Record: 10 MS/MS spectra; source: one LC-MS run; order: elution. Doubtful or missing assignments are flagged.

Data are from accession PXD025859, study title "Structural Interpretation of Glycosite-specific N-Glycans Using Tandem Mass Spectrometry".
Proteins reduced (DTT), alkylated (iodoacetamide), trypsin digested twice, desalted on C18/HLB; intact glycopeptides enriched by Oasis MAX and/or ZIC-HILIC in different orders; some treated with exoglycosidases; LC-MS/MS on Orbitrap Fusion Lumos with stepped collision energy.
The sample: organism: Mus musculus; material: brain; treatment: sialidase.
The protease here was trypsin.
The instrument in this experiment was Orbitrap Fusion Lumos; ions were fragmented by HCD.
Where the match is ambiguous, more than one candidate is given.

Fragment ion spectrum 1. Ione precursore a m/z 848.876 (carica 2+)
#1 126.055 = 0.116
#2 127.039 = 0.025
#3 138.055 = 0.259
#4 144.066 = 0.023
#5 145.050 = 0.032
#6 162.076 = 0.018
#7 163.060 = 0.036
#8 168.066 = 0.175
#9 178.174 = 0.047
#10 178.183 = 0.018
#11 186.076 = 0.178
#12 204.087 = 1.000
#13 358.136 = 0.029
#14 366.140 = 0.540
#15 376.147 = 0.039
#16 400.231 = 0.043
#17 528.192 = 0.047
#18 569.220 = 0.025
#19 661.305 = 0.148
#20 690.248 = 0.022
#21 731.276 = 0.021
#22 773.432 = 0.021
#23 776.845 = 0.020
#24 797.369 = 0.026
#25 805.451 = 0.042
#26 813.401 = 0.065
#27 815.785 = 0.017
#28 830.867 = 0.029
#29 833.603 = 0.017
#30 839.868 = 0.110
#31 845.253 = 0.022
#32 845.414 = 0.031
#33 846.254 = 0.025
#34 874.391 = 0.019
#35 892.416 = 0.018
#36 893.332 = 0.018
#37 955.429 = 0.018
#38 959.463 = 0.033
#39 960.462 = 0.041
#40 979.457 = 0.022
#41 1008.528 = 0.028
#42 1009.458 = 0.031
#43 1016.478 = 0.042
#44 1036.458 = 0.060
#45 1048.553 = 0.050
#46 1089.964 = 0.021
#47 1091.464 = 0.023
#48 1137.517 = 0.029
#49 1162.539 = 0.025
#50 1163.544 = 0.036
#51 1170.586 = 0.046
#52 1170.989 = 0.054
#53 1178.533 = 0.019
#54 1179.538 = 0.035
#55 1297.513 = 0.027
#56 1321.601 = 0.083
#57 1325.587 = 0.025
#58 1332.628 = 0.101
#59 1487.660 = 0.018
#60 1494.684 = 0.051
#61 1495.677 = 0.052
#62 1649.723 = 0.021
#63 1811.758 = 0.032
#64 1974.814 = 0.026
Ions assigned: 400.231 [y4], 892.416 [y10], 979.457 [y11 +S], 1036.458 [y12 +G], 1137.517 [y13 +T], 1321.601 [y15 +PS], 661.305 [y15(2+)], 776.845 [y18(2+) +SGS], 376.147 [b5], 1297.513 [b16], 874.391 [y10-H2O], 358.136 [b5-H2O], 839.868 [prec-H2O(2+)]
Putative peptide: SGSGSPSTGSSGSSSSPGAR [0.90]
Intensity explained: 15%; Bonds covered: 7 of 19

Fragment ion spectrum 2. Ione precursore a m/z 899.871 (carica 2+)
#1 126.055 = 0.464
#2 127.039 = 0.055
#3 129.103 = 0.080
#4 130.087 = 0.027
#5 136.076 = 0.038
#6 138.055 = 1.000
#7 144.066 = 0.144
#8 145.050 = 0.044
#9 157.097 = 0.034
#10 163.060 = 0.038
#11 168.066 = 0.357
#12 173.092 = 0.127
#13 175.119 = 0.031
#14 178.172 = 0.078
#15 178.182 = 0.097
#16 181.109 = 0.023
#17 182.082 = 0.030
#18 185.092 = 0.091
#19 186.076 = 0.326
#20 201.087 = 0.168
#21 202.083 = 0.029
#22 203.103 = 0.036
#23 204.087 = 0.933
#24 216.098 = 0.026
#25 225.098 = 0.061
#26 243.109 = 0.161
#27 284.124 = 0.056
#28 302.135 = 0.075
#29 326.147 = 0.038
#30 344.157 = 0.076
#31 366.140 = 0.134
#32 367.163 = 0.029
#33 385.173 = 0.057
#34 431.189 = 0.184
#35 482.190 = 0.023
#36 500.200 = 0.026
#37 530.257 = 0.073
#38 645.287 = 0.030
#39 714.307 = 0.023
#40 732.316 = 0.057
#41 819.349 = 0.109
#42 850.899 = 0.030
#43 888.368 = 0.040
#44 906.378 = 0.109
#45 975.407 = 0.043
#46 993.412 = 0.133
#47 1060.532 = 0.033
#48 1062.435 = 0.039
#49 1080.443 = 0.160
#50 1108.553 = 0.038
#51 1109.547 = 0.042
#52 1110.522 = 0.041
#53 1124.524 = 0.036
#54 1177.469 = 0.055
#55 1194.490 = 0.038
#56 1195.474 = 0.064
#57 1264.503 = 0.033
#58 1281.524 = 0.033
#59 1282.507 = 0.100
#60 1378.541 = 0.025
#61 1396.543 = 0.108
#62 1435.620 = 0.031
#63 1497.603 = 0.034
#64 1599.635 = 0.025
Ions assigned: 243.109 [y2 +HS], 344.157 [y3 +T], 431.189 [y4 +S], 530.257 [y5 +V], 645.287 [y6 +D], 732.316 [y7 +S], 819.349 [y8 +S], 906.378 [y9 +S], 993.412 [y10 +S], 1080.443 [y11 +S], 1195.474 [y12 +N[Deamidated]], 1282.507 [y13 +S], 1396.543 [y14 +N], 1497.603 [y15 +T], 201.087 [b2 +AQ[Deamidated]], 302.135 [b3 +T], 225.098 [y2-H2O], 326.147 [y3-H2O], 714.307 [y7-H2O], 888.368 [y9-H2O], 975.407 [y10-H2O], 1062.435 [y11-H2O], 1177.469 [y12-H2O], 1264.503 [y13-H2O], 1378.541 [y14-H2O], 284.124 [b3-H2O], 385.173 [b4-H2O], 500.200 [b5-NH3], 173.092 [a2]
Putative peptide: AQ[Deamidated]TTNSN[Deamidated]SSSSSDVSTHS [0.80] / AQ[Deamidated]TTN[Deamidated]SNSSSSSDVSTHS [0.20]
The site of the modification is ambiguous.

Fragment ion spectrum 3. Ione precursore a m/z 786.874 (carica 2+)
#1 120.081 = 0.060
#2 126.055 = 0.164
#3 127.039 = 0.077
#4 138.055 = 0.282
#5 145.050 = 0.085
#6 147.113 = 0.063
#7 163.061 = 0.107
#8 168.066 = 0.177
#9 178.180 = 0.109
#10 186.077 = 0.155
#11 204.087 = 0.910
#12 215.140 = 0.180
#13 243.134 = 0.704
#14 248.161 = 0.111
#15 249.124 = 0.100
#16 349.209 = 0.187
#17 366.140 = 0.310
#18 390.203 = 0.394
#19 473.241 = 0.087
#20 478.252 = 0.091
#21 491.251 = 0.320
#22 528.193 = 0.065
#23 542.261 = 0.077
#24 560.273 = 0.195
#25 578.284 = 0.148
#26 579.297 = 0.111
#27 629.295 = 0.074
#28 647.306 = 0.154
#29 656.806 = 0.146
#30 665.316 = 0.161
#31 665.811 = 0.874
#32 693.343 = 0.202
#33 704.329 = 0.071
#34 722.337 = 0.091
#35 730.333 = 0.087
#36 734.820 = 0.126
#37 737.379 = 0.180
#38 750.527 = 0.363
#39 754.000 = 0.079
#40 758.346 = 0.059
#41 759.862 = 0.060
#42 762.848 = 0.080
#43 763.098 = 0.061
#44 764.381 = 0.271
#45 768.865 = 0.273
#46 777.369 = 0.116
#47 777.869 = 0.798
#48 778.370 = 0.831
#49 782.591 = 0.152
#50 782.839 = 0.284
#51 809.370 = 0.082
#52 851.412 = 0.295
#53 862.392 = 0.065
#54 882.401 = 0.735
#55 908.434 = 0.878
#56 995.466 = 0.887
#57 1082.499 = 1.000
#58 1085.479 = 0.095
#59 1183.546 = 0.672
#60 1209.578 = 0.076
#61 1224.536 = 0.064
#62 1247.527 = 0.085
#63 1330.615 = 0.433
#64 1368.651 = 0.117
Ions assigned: 147.113 [y1 +K], 248.161 [y2 +T], 349.209 [y3 +T], 478.252 [y4 +E], 579.297 [y5 +T], 693.343 [y6 +N], 764.381 [y7 +A], 851.412 [y8 +S], 908.434 [y9 +G], 995.466 [y10 +S], 1082.499 [y11 +S], 1183.546 [y12 +T], 1330.615 [y13 +F], 665.811 [y13(2+)], 730.333 [y14(2+) +E], 243.134 [b2 +LE], 390.203 [b3 +F], 491.251 [b4 +T], 578.284 [b5 +S], 665.316 [b6 +S], 722.337 [b7 +G], 809.370 [b8 +S], 1224.536 [b12], 656.806 [y13-H2O(2+)], 473.241 [b4-H2O], 560.273 [b5-H2O], 647.306 [b6-H2O], 704.329 [b7-H2O], 862.392 [b9-H2O], 215.140 [a2], 777.869 [prec-H2O(2+)], 249.124 [internal FT], 120.081 [Imm-F], 778.370 [prec-H2O(2+) isotope]
Putative peptide: LEFTSSGSANTETTK [0.99]
Intensity explained: 66%; Bonds covered: 14 of 14

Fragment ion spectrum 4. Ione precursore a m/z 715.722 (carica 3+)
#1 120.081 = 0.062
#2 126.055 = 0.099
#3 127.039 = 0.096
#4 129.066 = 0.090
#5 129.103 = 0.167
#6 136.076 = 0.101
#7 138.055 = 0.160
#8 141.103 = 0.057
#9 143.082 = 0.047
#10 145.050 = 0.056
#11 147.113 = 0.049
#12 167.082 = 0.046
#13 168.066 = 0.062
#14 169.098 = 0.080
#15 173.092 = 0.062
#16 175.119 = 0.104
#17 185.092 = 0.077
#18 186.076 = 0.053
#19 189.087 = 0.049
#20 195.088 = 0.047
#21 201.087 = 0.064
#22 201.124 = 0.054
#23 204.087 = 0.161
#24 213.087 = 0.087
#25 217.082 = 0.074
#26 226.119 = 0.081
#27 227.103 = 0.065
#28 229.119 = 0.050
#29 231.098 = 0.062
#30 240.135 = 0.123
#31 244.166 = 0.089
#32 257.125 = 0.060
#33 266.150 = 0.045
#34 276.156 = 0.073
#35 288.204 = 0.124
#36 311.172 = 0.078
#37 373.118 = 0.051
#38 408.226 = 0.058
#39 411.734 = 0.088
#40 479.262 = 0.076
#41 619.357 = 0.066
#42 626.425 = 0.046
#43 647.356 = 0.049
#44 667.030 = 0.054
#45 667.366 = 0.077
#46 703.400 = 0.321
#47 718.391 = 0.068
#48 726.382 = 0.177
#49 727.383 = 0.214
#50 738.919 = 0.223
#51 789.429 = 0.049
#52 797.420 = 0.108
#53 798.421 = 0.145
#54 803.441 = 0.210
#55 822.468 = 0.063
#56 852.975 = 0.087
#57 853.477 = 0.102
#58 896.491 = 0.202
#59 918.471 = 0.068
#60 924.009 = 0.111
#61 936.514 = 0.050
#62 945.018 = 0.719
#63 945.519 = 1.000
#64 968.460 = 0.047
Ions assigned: 175.119 [y1 +R], 619.357 [y11(2+)], 703.400 [y13(2+) +PA], 738.919 [y14(2+) +A], 803.441 [y15(2+) +E], 852.975 [y16(2+) +V], 896.491 [y17(2+) +S], 945.018 [y18(2+) +P], 129.066 [b2 +GA], 257.125 [b3 +Q], 240.135 [internal APA], 266.150 [internal PAP], 853.477 [y16(2+) isotope], 945.519 [y18(2+) isotope]
Putative peptide: GAQPSVEAPAPPRPTATQLTR [0.90]
Intensity explained: 45%; Bonds covered: 9 of 20

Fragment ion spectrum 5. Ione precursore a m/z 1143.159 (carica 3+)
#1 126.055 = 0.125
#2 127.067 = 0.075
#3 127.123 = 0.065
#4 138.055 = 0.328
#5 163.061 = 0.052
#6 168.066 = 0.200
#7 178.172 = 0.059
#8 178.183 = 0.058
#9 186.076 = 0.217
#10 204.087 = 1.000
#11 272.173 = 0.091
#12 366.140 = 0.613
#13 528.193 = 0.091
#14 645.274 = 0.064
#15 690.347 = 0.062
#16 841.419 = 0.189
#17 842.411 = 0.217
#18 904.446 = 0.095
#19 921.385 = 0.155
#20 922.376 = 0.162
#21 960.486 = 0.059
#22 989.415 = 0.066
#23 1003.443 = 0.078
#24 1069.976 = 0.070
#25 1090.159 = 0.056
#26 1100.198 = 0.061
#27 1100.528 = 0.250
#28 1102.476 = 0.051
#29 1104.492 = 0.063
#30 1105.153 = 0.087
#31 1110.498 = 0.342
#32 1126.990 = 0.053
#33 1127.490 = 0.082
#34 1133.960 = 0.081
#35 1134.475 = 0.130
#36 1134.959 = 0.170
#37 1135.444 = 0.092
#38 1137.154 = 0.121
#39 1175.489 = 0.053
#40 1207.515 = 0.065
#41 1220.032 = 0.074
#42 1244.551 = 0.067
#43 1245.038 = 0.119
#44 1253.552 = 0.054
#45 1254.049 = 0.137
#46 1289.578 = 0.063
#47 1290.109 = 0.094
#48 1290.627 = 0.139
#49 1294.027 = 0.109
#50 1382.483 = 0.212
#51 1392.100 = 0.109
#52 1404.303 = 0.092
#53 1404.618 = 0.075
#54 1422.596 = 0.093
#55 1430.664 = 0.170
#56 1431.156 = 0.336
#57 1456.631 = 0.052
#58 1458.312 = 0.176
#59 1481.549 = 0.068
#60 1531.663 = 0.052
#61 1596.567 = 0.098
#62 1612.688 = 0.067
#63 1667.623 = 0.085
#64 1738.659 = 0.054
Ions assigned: 1207.515 [y11], 1392.100 [y24(2+)], 1102.476 [b19-NH3(2+)], 1137.154 [prec-H2O(3+)]
Putative peptide: DSTDLLGKKMQEEDQEEDQ[Deamidated]VEAEASADEMR [0.15] / DSTDLLGKKMQEEDQ[Deamidated]EEDQVEAEASADEMR [0.15] / DSTDLLGKKMQ[Deamidated]EEDQEEDQVEAEASADEMR [0.10] / DSTDLLGKKMQEEDQEEDQVEAEASADEMR at M+1 [0.10] / none of these [0.50]
Either deamidation, or the instrument picked a heavier isotope.

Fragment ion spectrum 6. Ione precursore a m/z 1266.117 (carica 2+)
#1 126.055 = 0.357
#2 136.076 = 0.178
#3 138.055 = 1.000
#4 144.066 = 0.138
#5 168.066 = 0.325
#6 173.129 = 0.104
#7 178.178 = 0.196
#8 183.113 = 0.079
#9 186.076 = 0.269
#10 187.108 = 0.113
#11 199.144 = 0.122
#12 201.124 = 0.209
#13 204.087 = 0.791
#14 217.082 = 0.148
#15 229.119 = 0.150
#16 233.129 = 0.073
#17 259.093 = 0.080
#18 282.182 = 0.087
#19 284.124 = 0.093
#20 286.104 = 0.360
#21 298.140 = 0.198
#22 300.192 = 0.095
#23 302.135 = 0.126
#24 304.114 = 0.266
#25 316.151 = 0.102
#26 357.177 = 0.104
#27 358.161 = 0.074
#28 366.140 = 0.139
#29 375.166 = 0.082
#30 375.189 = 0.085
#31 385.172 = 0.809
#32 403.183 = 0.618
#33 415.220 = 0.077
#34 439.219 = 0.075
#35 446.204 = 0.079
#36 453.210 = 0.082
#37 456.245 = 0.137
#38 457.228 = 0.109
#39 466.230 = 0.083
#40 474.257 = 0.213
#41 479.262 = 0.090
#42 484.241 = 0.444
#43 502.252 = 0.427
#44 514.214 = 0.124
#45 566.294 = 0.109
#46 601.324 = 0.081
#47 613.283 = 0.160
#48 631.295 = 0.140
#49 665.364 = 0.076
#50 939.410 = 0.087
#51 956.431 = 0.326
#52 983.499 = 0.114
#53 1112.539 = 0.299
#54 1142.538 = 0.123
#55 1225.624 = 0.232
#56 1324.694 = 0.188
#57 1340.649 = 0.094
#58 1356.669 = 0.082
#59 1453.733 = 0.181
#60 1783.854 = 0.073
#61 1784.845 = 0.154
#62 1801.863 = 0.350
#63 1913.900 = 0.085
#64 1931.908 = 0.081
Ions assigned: 201.124 [b2 +TV], 300.192 [b3 +V], 415.220 [b4 +D], 502.252 [b5 +S], 631.295 [b6 +E], 183.113 [b2-H2O], 282.182 [b3-H2O], 484.241 [b5-H2O], 613.283 [b6-H2O], 173.129 [a2], 474.257 [a5]
Putative peptide: TVVDSEGRTETTVTRHEADSSPR at M+1 [0.40] / none of these [0.60]

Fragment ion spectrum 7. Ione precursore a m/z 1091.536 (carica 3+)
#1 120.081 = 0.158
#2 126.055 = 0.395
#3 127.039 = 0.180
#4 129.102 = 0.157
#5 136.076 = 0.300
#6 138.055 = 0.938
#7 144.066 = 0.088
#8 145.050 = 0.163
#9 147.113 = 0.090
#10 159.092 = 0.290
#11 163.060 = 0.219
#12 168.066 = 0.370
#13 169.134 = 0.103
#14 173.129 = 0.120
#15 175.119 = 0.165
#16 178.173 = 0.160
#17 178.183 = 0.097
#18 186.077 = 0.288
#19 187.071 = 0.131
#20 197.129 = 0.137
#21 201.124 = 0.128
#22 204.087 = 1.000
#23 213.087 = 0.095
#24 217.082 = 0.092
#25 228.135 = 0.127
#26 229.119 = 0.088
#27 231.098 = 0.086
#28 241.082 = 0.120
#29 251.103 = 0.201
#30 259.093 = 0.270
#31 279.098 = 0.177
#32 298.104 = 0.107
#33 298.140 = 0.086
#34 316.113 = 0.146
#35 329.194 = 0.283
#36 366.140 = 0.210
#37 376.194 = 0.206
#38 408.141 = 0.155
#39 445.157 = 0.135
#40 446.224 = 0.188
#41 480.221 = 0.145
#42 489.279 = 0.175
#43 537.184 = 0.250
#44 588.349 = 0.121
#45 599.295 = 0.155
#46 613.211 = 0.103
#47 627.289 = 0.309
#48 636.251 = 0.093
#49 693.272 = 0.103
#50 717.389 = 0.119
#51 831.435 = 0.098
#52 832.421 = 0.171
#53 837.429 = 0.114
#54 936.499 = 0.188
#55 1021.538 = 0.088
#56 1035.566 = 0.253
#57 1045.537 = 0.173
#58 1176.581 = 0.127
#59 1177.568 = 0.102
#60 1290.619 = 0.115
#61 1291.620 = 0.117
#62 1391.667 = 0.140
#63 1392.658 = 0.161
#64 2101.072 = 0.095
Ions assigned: 175.119 [y1 +R], 376.194 [y3 +SN], 489.279 [y4 +I], 588.349 [y5 +V], 717.389 [y6 +E], 832.421 [y7 +N[Deamidated]], 1045.537 [y9 +NV], 1176.581 [y10 +M], 1290.619 [y11 +N], 1391.667 [y12 +T], 228.135 [b2 +LN], 480.221 [b4 +DH], 627.289 [b5 +F], 837.429 [b7 +PL], 936.499 [b8 +V], 1035.566 [b9 +V], 599.295 [a5], 120.081 [Imm-F], 159.092 [Imm-W], 1291.620 [y11 isotope]
Putative peptide: LNDHFPLVVWQTGSGTQTNMNVN[Deamidated]EVISNR at M+1 [0.70] / LNDHFPLVVWQ[Deamidated]TGSGTQTNMNVN[Deamidated]EVISNR [0.05] / LNDHFPLVVWQTGSGTQ[Deamidated]TNMNVN[Deamidated]EVISNR [0.05] / none of these [0.20]

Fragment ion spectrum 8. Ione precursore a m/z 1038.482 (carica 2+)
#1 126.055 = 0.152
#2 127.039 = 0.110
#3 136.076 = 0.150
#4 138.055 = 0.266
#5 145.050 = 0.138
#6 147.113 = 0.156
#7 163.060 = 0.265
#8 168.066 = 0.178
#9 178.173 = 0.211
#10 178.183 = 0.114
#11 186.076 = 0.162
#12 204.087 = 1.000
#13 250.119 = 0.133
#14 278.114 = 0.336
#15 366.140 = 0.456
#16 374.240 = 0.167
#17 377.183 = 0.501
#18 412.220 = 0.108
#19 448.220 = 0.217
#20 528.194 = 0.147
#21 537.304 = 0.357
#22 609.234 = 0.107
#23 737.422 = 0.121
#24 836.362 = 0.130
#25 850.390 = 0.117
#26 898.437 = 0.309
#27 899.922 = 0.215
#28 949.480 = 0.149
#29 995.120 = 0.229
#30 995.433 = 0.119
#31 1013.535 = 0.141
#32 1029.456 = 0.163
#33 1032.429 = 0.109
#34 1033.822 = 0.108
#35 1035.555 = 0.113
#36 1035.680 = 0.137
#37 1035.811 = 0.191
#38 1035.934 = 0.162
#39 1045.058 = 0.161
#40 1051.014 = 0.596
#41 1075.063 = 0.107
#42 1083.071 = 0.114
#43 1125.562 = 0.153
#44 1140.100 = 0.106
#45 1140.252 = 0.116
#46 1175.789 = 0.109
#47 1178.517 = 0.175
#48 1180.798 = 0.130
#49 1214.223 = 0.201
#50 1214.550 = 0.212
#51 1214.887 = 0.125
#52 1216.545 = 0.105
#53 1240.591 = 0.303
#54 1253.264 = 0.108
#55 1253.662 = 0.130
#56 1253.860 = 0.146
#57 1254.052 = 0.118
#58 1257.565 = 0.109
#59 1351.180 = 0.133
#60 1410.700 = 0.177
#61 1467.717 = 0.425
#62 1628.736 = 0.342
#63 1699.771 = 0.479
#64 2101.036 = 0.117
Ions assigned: 147.113 [y1 +K], 374.240 [y3 +NL], 537.304 [y4 +Y], 737.422 [y6 +SI], 1257.565 [y10], 136.076 [Imm-Y]
Putative peptide: NFVAC[Carbamidomethyl]GGLDNMC[Carbamidomethyl]SIYNLK [0.60] / none of these [0.40]

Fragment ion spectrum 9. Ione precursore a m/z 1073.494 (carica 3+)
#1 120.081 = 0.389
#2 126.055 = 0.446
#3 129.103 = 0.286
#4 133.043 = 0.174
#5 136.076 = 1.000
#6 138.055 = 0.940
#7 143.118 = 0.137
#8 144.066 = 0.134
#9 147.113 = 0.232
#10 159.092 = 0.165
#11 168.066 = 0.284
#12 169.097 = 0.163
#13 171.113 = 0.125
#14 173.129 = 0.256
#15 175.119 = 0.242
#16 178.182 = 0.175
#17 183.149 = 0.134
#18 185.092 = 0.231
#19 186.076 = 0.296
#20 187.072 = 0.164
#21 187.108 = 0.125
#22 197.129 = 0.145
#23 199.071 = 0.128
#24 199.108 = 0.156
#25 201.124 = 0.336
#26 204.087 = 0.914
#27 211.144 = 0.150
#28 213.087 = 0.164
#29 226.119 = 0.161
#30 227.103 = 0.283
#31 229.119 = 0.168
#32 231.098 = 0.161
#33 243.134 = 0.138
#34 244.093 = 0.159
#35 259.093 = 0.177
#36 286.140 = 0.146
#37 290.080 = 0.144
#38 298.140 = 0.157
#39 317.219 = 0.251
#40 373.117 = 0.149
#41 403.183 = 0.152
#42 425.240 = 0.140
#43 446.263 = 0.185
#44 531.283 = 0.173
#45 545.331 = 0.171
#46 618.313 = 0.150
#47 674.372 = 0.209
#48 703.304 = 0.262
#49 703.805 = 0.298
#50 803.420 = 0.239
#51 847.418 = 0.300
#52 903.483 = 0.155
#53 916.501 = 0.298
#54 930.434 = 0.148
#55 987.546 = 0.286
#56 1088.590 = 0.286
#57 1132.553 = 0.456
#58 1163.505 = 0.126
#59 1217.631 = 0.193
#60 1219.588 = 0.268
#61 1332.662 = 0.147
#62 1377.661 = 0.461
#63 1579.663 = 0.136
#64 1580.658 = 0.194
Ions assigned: 147.113 [y1 +K], 317.219 [y3 +GL], 446.263 [y4 +E], 545.331 [y5 +V], 674.372 [y6 +E], 803.420 [y7 +Q[Deamidated]], 916.501 [y8 +L], 987.546 [y9 +A], 1088.590 [y10 +T], 1217.631 [y11 +E], 1377.661 [y12 +C[Carbamidomethyl]], 930.434 [b9], 1579.663 [b15], 129.103 [y1-H2O], 244.093 [internal DAG], 286.140 [internal VEG], 120.081 [Imm-F], 133.043 [Imm-C(cam)], 136.076 [Imm-Y], 1580.658 [b15 isotope]
Putative peptide: SSPSFSSLHYQDAGN[Deamidated]YVC[Carbamidomethyl]ETALQ[Deamidated]EVEGLK [0.50] / SSPSFSSLHYQ[Deamidated]DAGNYVC[Carbamidomethyl]ETALQ[Deamidated]EVEGLK [0.30] / SSPSFSSLHYQDAGNYVC[Carbamidomethyl]ETALQ[Deamidated]EVEGLK at M+1 [0.05] / none of these [0.15]

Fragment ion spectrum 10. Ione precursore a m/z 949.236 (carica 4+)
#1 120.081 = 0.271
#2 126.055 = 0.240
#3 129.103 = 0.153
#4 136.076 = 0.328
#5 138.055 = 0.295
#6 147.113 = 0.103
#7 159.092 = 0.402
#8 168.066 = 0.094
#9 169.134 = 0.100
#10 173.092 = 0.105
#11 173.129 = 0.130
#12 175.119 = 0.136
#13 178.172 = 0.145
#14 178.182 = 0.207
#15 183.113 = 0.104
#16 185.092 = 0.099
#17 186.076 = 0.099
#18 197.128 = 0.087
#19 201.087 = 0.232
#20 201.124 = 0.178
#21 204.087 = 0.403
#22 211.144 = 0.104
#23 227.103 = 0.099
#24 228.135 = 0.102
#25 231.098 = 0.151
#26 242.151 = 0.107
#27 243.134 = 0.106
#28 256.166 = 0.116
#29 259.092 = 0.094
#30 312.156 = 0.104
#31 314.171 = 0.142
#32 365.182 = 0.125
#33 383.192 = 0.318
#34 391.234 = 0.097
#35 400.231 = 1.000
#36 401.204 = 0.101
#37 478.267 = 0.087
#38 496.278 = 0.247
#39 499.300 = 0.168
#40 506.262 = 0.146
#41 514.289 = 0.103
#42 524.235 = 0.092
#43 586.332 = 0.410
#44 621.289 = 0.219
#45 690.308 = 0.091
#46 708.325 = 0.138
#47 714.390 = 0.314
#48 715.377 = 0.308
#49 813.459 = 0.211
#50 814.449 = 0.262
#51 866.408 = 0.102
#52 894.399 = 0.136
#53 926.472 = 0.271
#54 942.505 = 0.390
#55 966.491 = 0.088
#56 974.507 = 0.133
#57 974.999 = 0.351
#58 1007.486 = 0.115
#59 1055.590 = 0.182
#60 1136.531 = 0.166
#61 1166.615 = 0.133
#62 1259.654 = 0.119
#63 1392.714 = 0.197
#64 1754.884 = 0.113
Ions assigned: 175.119 [y1 +R], 400.231 [y4 +PAG], 499.300 [y5 +V], 586.332 [y6 +S], 715.377 [y7 +Q[Deamidated]], 814.449 [y8 +V], 942.505 [y9 +Q], 1055.590 [y10 +L], 1754.884 [y16], 926.472 [y17(2+) +P], 974.999 [y18(2+) +P], 201.087 [b2 +EA], 314.171 [b3 +L], 401.204 [b4 +S], 514.289 [b5 +I], 966.491 [y18-NH3(2+)], 383.192 [b4-H2O], 496.278 [b5-H2O], 173.092 [a2], 169.134 [internal PV-CO], 173.129 [internal LS-CO], 183.113 [internal LS-H2O], 197.128 [internal PV], 201.124 [internal LS], 228.135 [internal IN], 242.151 [internal LQ], 312.156 [internal PVD], 391.234 [internal PPPV], 506.262 [internal PPPVD], 524.235 [internal PPVDD], 621.289 [internal PPPVDD], 159.092 [Imm-W]
Putative peptide: EALSIIGDINTTTVSTPMPPPVDDSWLQVQ[Deamidated]SVPAGR at M+1 [0.70] / EALSIIGDIN[Deamidated]TTTVSTPMPPPVDDSWLQ[Deamidated]VQSVPAGR [0.20] / none of these [0.10]